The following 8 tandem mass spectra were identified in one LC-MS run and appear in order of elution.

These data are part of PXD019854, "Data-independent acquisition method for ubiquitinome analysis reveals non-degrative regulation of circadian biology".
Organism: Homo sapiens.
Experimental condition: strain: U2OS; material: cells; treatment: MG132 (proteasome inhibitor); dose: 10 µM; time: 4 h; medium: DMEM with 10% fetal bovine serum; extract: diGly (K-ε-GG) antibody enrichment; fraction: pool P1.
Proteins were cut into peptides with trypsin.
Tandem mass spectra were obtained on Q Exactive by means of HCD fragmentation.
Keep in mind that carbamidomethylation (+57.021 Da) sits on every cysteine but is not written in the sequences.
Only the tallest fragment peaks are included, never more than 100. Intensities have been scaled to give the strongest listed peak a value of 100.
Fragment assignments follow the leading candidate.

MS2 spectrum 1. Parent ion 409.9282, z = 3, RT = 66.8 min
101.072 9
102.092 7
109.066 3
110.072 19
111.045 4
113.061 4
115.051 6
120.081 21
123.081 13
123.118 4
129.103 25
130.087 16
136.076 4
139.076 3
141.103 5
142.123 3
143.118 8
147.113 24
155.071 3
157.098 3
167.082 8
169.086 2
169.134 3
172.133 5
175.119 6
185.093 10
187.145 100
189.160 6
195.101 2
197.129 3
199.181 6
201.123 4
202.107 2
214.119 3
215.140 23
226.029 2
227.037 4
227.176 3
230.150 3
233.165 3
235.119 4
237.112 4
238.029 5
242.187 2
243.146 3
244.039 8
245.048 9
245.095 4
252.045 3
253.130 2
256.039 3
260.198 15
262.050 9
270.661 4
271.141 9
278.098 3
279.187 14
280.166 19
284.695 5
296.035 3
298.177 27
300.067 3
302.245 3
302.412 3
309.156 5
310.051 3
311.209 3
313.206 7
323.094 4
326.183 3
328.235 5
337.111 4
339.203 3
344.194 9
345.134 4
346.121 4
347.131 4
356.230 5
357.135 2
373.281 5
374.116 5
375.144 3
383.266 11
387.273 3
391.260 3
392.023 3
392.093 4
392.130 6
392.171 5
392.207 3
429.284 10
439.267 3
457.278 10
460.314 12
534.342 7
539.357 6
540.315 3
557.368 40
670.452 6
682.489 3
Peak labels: 147.11 [y1], 260.20 [y2], 373.28 [y3], 187.15 [y3²⁺], 460.31 [y4], 557.37 [y5], 279.19 [y5²⁺], 670.45 [y6], 215.14 [b2], 129.10 [y1-H2O], 130.09 [y1-NH3], 242.19 [y2-H2O], 539.36 [y5-H2O], 197.13 [b2-H2O], 298.18 [b3-H2O], 540.32 [b4-H2O], 270.66 [b4-H2O²⁺], 439.27 [internal LTK(gg)-H2O], 457.28 [internal LTK(gg)]
Ranked matches: {"TLTK(gg)IPSLIK": "confident"}

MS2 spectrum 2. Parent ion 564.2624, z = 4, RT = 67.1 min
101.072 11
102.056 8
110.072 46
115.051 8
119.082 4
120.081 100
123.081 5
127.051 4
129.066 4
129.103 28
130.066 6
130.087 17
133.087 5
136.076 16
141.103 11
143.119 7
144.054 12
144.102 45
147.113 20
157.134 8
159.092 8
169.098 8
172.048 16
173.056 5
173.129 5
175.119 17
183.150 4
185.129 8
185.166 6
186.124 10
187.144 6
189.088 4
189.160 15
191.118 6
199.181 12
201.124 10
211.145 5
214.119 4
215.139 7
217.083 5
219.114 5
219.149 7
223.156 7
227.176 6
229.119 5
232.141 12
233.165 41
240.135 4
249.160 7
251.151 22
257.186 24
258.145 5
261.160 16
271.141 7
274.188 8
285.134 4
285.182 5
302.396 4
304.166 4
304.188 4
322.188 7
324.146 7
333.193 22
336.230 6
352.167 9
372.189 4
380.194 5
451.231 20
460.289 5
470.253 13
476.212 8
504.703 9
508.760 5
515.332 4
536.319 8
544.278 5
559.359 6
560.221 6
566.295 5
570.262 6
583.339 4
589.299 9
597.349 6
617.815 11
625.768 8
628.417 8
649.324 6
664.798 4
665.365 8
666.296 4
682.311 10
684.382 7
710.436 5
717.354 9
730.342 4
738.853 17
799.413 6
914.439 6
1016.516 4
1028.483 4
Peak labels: 147.11 [y1], 333.19 [y2], 470.25 [y3], 583.34 [y4], 684.38 [y5], 799.41 [y6], 914.44 [y7], 1028.48 [y8], 664.80 [y11²⁺], 261.16 [b2], 129.10 [y1-H2O], 130.09 [y1-NH3], 570.26 [y9-NH3²⁺], 233.17 [a2], 666.30 [internal FK(gg)EM(ox)], 101.07 [immonium Q], 102.06 [immonium E], 110.07 [immonium H], 120.08 [immonium F], 159.09 [immonium W]
Ranked matches: {"IFK(gg)EM(ox)FGDQNDDTLHWK": "confident"}

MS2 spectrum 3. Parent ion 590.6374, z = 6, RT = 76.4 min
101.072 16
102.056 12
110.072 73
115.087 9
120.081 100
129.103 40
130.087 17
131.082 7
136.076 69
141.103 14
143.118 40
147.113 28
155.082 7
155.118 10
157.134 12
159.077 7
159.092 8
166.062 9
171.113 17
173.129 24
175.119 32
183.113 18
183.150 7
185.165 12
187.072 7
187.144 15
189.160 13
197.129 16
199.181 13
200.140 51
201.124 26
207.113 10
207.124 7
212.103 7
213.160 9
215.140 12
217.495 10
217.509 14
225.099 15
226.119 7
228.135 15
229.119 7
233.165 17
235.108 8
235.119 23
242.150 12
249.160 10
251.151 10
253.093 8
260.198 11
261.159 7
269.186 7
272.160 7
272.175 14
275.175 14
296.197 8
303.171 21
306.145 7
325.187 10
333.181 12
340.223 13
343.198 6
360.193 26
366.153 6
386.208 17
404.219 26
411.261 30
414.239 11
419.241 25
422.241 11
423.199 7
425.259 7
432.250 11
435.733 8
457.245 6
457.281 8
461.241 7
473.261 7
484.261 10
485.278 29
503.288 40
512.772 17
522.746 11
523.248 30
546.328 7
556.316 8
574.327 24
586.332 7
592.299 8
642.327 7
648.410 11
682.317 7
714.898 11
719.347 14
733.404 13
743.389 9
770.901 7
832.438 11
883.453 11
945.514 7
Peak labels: 175.12 [y1], 272.18 [y2], 419.24 [y3], 719.35 [y6], 832.44 [y7], 945.51 [y8], 473.26 [y8²⁺], 770.90 [y12²⁺], 883.45 [y14²⁺], 228.14 [b2], 200.14 [a2], 272.16 [internal TVA], 325.19 [internal NIP], 423.20 [internal DAVH], 101.07 [immonium Q], 102.06 [immonium E], 110.07 [immonium H], 120.08 [immonium F], 136.08 [immonium Y]
Ranked matches: {"NLDAVHDITVAYPHNIPQSEK(gg)HLLQGDFPR": "fairly confident"}

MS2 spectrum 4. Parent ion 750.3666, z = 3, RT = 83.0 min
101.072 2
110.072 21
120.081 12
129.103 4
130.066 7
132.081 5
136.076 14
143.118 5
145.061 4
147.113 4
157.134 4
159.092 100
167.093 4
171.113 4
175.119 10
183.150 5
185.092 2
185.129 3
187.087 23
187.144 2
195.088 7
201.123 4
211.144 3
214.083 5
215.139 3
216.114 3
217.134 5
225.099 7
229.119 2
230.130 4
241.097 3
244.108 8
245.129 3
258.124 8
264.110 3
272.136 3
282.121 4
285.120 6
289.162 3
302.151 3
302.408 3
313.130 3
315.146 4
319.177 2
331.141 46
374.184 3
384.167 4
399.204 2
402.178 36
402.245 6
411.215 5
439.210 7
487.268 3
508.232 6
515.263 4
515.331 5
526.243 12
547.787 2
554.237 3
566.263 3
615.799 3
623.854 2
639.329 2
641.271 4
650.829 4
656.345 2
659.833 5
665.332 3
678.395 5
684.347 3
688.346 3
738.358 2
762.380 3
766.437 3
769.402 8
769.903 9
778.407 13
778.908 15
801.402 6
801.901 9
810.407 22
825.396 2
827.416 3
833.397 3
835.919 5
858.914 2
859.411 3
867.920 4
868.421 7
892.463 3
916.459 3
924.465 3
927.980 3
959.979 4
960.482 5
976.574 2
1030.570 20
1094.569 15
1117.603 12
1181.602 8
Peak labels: 175.12 [y1], 289.16 [y2], 402.25 [y3], 515.33 [y4], 678.40 [y5], 1094.57 [y9], 547.79 [y9²⁺], 1181.60 [y10], 659.83 [y11²⁺], 688.35 [y12²⁺], 810.41 [y14²⁺], 867.92 [y15²⁺], 924.47 [y16²⁺], 959.98 [y17²⁺], 145.06 [b2], 331.14 [b3], 402.18 [b4], 515.26 [b5], 272.14 [y2-NH3], 1030.57 [y9-CH4SO], 1117.60 [y10-CH4SO], 650.83 [y11-H2O²⁺], 656.35 [y12-CH4SO²⁺], 778.41 [y14-CH4SO²⁺], 801.40 [y14-H2O²⁺], 835.92 [y15-CH4SO²⁺], 858.91 [y15-H2O²⁺], 859.41 [y15-NH3²⁺], 892.46 [y16-CH4SO²⁺], 927.98 [y17-CH4SO²⁺], 313.13 [b3-H2O], 384.17 [b4-H2O], 374.18 [a4], 487.27 [a5], 157.13 [internal AI-CO], 167.09 [internal GH-CO], 185.09 [internal SP], 185.13 [internal AI], 195.09 [internal GH], 201.12 [internal ID-CO], 216.11 [internal GW-CO], 217.13 [internal PF-CO], 225.10 [internal HS], 229.12 [internal ID], 230.13 [internal WA-CO], 244.11 [internal GW], 245.13 [internal PF], 258.12 [internal WA], 264.11 [internal GHS-H2O], 282.12 [internal GHS], 302.15 [internal PFG], 315.15 [internal GWA], 439.21 [internal PFGH], 526.24 [internal PFGHS], 110.07 [immonium H], 120.08 [immonium F], 136.08 [immonium Y], 159.09 [immonium W], 778.91 [y14-CH4SO²⁺ M+1], 801.90 [y14-H2O²⁺ M+1], 868.42 [y15²⁺ M+1], 960.48 [y17²⁺ M+1]
Ranked matches: {"SGWAIDPFGHSPTM(ox)AYLLNR": "confident"}

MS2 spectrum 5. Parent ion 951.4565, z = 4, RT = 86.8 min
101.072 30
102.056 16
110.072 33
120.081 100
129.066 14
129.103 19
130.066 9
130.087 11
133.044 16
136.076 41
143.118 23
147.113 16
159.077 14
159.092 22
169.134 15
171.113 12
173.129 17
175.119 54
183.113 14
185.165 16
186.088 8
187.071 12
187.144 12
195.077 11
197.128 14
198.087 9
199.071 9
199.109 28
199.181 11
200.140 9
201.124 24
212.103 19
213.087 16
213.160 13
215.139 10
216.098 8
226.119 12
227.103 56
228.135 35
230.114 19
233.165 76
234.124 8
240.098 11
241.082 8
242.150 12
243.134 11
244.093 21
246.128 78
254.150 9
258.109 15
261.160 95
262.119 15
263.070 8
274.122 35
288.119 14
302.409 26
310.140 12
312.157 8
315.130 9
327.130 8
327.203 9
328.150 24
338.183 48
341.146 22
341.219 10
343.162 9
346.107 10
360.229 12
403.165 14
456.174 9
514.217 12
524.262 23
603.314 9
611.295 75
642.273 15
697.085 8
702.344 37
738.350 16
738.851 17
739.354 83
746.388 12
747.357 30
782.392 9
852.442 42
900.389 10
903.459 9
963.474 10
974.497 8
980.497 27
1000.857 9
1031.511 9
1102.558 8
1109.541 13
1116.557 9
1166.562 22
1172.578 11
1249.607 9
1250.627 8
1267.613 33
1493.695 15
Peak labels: 175.12 [y1], 338.18 [y2], 524.26 [y3], 611.30 [y4], 739.35 [y5], 852.44 [y6], 980.50 [y7], 1109.54 [y8], 1166.56 [y9], 1267.61 [y10], 1493.70 [y12], 747.36 [y12²⁺], 261.16 [b2], 360.23 [b3], 603.31 [b5], 974.50 [b7], 1031.51 [b8], 1102.56 [b9], 963.47 [y7-NH3], 738.35 [y12-H2O²⁺], 233.17 [a2], 129.07 [internal GA], 159.08 [internal TG], 173.13 [internal TV-CO], 183.11 [internal TV-H2O], 185.17 [internal VI-CO], 187.07 [internal GE], 198.09 [internal QS-H2O], 199.11 [internal PE-CO], 200.14 [internal VQ-CO], 201.12 [internal TV], 212.10 [internal NP], 213.16 [internal VI], 216.10 [internal QS], 227.10 [internal PE], 228.14 [internal VQ], 230.11 [internal QE-CO], 234.12 [internal FN-CO], 240.10 [internal QE-H2O], 242.15 [internal QI], 244.09 [internal QD], 258.11 [internal QE], 262.12 [internal FN], 288.12 [internal ETG], 310.14 [internal PET-H2O], 315.13 [internal GEQ], 327.20 [internal VIN], 328.15 [internal PET], 341.15 [internal NPE], 343.16 [internal VQD], 514.22 [internal PETGE], 642.27 [internal PETGEQ], 101.07 [immonium Q], 102.06 [immonium E], 120.08 [immonium F], 136.08 [immonium Y], 159.09 [immonium W], 738.85 [y12-H2O²⁺ M+1]
Ranked matches: {"LFVQDEK(gg)GAFNFDQETVINPETGEQIQSWYR": "confident"}

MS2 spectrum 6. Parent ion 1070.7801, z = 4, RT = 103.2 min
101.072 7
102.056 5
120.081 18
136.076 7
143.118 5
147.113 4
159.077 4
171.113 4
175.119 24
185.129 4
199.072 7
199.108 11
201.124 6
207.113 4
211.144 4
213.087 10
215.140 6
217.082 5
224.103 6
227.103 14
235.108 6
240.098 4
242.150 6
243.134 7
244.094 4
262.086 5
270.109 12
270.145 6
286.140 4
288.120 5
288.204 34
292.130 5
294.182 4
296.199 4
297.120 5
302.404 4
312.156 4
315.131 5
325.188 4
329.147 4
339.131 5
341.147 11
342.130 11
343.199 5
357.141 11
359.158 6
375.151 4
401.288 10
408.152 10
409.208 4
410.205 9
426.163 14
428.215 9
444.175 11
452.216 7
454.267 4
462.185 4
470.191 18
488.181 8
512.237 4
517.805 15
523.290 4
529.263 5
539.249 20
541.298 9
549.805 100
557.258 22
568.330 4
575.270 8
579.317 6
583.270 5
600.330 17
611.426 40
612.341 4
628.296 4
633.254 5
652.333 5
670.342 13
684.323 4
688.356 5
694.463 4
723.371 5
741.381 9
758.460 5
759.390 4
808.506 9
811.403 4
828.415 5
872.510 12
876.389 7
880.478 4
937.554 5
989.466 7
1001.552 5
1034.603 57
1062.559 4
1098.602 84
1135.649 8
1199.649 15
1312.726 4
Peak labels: 175.12 [y1], 288.20 [y2], 401.29 [y3], 611.43 [y5], 758.46 [y6], 872.51 [y7], 1001.55 [y8], 1098.60 [y9], 549.81 [y9²⁺], 1199.65 [y10], 600.33 [y10²⁺], 1312.73 [y11], 217.08 [b2], 288.12 [b3], 375.15 [b4], 462.19 [b5], 575.27 [b6], 688.36 [b7], 759.39 [b8], 694.46 [y6-CH4SO], 808.51 [y7-CH4SO], 937.55 [y8-CH4SO], 1034.60 [y9-CH4SO], 517.81 [y9-CH4SO²⁺], 1135.65 [y10-CH4SO], 568.33 [y10-CH4SO²⁺], 199.07 [b2-H2O], 270.11 [b3-H2O], 357.14 [b4-H2O], 444.18 [b5-H2O], 557.26 [b6-H2O], 670.34 [b7-H2O], 741.38 [b8-H2O], 828.42 [b9-H2O], 102.06 [a1], 143.12 [internal GL-CO], 159.08 [internal SA], 171.11 [internal GL], 185.13 [internal LA], 199.11 [internal TP], 201.12 [internal SI], 207.11 [internal SF-CO], 211.14 [internal PL], 213.09 [internal PD], 215.14 [internal LT], 227.10 [internal PE], 235.11 [internal SF], 242.15 [internal QL], 243.13 [internal LE], 244.09 [internal NE], 262.09 [internal NM(ox)], 292.13 [internal SFG], 325.19 [internal QLT-H2O], 341.15 [internal PEN], 342.13 [internal PDE], 343.20 [internal QLT], 470.19 [internal PDEQ], 488.18 [internal PENM(ox)], 583.27 [internal PDEQL], 684.32 [internal PDEQLT], 101.07 [immonium Q], 120.08 [immonium F], 136.08 [immonium Y]
Ranked matches: {"ESASSILASFGLSNEDLEELSRYPDEQLTPENM(ox)PLILR": "fairly confident"}

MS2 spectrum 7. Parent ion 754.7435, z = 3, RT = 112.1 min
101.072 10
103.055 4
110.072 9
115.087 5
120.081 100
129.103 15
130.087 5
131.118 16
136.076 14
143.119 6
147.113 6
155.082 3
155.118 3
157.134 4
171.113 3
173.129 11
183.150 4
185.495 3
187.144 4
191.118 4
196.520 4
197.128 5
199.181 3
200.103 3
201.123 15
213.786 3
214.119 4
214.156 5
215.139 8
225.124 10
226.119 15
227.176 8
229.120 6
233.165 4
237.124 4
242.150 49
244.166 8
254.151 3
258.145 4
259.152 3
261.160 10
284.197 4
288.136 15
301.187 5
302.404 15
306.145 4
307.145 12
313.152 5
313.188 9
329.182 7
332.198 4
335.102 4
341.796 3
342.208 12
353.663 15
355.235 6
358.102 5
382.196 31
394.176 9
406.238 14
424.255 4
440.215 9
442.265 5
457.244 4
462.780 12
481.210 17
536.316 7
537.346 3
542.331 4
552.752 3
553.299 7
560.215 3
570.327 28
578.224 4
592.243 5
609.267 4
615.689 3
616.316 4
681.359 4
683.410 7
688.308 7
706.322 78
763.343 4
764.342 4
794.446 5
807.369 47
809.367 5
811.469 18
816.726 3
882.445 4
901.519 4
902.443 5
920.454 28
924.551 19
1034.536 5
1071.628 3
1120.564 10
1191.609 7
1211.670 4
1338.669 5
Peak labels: 147.11 [y1], 307.15 [y2], 394.18 [y3], 481.21 [y4], 609.27 [y5], 706.32 [y6], 353.66 [y6²⁺], 807.37 [y7], 920.45 [y8], 1120.56 [y10], 1191.61 [y11], 1338.67 [y12], 242.15 [b2], 313.19 [b3], 457.24 [b5], 570.33 [b6], 683.41 [b7], 811.47 [b8], 924.55 [b9], 1071.63 [b10], 129.10 [y1-H2O], 130.09 [y1-NH3], 592.24 [y5-NH3], 688.31 [y6-H2O], 902.44 [y8-H2O], 225.12 [b2-NH3], 440.22 [b5-NH3], 553.30 [b6-NH3], 794.45 [b8-NH3], 214.16 [a2], 542.33 [a6], 143.12 [internal GI-CO], 171.11 [internal GI], 173.13 [internal SL-CO], 187.14 [internal LT-CO], 197.13 [internal LT-H2O], 199.18 [internal IL-CO], 200.10 [internal QA], 201.12 [internal SL], 215.14 [internal LT], 226.12 [internal PQ], 227.18 [internal IL], 233.17 [internal LF-CO], 258.15 [internal SGI], 261.16 [internal LF], 284.20 [internal GIL], 288.14 [internal FAS-H2O], 306.15 [internal FAS], 313.15 [internal PQS], 329.18 [internal ASGI], 332.20 [internal LFA], 335.10 [internal SSC], 355.24 [internal ILQ], 560.22 [internal PQSSC], 101.07 [immonium Q], 120.08 [immonium F]
Ranked matches: {"IQASGILQLFASLLTPQSSCK": "confident"}

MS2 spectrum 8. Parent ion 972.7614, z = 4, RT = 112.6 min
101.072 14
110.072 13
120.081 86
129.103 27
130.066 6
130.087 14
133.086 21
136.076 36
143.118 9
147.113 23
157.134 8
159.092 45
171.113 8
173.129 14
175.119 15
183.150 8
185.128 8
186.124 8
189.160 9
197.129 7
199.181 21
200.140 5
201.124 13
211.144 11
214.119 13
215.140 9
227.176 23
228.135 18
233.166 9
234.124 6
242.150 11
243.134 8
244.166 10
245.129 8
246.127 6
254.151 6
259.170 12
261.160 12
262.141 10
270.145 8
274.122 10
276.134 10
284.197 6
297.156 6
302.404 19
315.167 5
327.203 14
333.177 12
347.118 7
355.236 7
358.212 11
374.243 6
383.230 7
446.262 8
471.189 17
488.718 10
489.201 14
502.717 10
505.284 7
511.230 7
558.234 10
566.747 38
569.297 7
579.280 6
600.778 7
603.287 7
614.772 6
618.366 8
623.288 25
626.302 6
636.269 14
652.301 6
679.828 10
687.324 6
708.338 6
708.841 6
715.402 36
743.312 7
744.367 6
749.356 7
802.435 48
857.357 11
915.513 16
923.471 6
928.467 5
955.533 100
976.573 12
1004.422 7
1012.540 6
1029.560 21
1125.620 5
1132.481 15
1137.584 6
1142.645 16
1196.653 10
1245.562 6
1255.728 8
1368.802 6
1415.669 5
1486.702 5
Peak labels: 147.11 [y1], 262.14 [y2], 333.18 [y3], 446.26 [y4], 715.40 [y7], 802.44 [y8], 915.51 [y9], 1029.56 [y10], 1142.65 [y11], 1255.73 [y12], 1368.80 [y13], 743.31 [b7], 857.36 [b8], 1004.42 [b9], 502.72 [b9²⁺], 1132.48 [b10], 566.75 [b10²⁺], 1245.56 [b11], 623.29 [b11²⁺], 679.83 [b12²⁺], 1415.67 [b13], 708.34 [b13²⁺], 1486.70 [b14], 129.10 [y1-H2O], 130.09 [y1-NH3], 315.17 [y3-H2O], 1012.54 [y10-NH3], 1125.62 [y11-NH3], 558.23 [b10-NH3²⁺], 614.77 [b11-NH3²⁺], 101.07 [a2], 143.12 [internal LG-CO], 157.13 [internal AL-CO], 171.11 [internal LG], 173.13 [internal SL-CO], 185.13 [internal AL], 199.18 [internal LL-CO], 200.14 [internal LN-CO], 201.12 [internal SL], 227.18 [internal LL], 228.14 [internal LN], 233.17 [internal LF-CO], 242.15 [internal QL], 246.13 [internal CL-CO], 261.16 [internal LF], 270.15 [internal PTA], 274.12 [internal CL], 276.13 [internal FQ], 284.20 [internal LLG], 347.12 [internal WC], 355.24 [internal QLL], 374.24 [internal LFL], 383.23 [internal PTAL], 569.30 [internal PTALAD], 110.07 [immonium H], 120.08 [immonium F], 136.08 [immonium Y], 159.09 [immonium W], 708.84 [b13²⁺ M+1]
Ranked matches: {"AGGEHYQNFQLLGAWCLLNSLFLILNLSPTALADK": "confident"}